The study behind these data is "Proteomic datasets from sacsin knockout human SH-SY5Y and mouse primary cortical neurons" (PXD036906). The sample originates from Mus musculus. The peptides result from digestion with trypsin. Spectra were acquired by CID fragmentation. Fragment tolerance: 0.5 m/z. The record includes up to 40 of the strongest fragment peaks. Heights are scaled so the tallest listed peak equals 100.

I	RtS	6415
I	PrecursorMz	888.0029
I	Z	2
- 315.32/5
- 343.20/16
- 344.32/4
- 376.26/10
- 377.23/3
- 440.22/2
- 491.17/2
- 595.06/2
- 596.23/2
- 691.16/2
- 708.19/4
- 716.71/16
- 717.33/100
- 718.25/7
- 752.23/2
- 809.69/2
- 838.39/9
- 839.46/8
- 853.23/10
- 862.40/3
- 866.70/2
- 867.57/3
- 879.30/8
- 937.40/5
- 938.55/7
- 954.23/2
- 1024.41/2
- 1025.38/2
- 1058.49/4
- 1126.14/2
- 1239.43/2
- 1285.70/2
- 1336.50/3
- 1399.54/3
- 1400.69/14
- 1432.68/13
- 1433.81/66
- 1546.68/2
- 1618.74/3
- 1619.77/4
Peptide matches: {"[TMT6plex]-LPPLTADFAEDK[TMT6plex]": "99%"}
Mods: a TMT 6/10/11-plex tag on the N-terminus and a TMT 6/10/11-plex tag on K12
Molecular formula: C76[13C]8H133N15[15N]2O24
Monoisotopic mass: 1773.9918 Da
Matched intensity: 47%
Cleavages seen: 6 of 11
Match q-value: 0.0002
Species: Bos taurus
Measured neutral mass: 1773.991 Da
Peptide ends: one end was not made by the enzyme
Order taken from the database: P3-T5, A6-D7, F8-E10
Assignments:
315.32	a1
343.20	b1
376.26	y1
377.23	y1 isotope
440.22	b2
491.17	y2
717.33	y11++
838.39	y5
937.40	b7
1024.41	y7
1399.54	b11
1432.68	y11